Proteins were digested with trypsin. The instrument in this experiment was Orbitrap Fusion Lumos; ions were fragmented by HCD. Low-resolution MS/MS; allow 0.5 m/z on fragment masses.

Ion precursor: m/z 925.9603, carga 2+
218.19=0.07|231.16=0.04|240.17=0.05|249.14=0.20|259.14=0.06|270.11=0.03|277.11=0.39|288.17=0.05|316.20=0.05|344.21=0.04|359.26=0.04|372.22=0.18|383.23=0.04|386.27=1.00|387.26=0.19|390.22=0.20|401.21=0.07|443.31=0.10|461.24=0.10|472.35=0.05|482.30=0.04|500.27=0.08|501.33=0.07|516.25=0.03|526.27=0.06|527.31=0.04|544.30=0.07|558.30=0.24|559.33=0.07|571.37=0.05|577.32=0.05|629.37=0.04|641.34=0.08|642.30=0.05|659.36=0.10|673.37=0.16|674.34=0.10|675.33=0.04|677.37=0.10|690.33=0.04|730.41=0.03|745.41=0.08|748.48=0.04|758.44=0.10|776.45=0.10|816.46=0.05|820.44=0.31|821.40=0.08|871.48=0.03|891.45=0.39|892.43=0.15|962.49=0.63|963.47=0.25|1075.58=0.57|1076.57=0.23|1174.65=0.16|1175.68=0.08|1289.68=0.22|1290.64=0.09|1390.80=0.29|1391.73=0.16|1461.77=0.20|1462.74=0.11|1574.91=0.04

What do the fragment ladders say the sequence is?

A precursor at m/z 925.9603 with charge 2+ means a neutral mass of 1849.906 Da.

y series, reading in from the C-terminus, initial value water plus a proton (19.018):
y2 218.19: +199.17 = maybe A + K/Q; order not shown
y4 386.27: +168.08 = maybe A + P; order not shown
y5 501.33: +115.06 = D
y6 558.30: +56.97 = G
y7 673.37: +115.07 = D
y8 820.44: +147.07 = F
y9 891.45: +71.01 = A
y10 962.49: +71.04 = A
y11 1075.58: +113.09 = L/I
y12 1174.65: +99.07 = V
y13 1289.68: +115.03 = D
y14 1390.80: +101.12 = T
y15 1461.77: +70.97 = A
y16 1574.91: +113.14 = L/I
Remainder from the last y ion to MH+: 276.00 = maybe E + F, or E + M(+15.99), or L/I + Y; order not shown

The b-ion series, read from the N-terminus, with a start of 1.007 (one proton):
b2 277.11: +276.10 = maybe E + F, or E + M(+15.99), or L/I + Y; order not shown
b3 390.22: +113.11 = L/I
b4 461.24: +71.02 = A
b6 677.37: +216.13 = maybe C + L/I, or D + T, or E + S; order not shown
b7 776.45: +99.08 = V

Result: {276.10}LATDVLAAFDGD{168.08}{199.17}, incomplete where a mass is shown. I and L are not distinguished.

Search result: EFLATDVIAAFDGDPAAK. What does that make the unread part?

EF accounts for the 276.10 gap (calc. 276.111).
PA accounts for the 168.08 gap (calc. 168.090).
AK accounts for the 199.17 gap (calc. 199.132).
Peptide mass: 1849.910 Da (calculated).

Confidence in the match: secure
Fragment assignments: 386.27 y4 | 962.49 y10 | 1075.58 y11 | 891.45 y9 | 277.11 b2 | 820.44 y8 | 1390.80 y14 | 963.47 y10+i | 558.30 y6 | 1076.57 y11+i | 1289.68 y13 | 249.14 a2 | 390.22 b3 | 1461.77 y15 | 387.26 y4+i | 372.22 b3-H2O | 673.37 y7 | 1174.65 y12 | 1391.73 y14+i | 892.43 y9+i | 1462.74 y15+i | 659.36 b6-H2O | 677.37 b6 | 443.31 b4-H2O | 776.45 b7 | 758.44 b7-H2O | 461.24 b4 | 1290.64 y13+i | 1175.68 y12+i | 821.40 y8+i | 544.30 b5-H2O | 559.33 y6+i | 501.33 y5 | 218.19 y2 | 259.14 b2-H2O | 748.48 a7 | 1574.91 y16 | 871.48 b8-H2O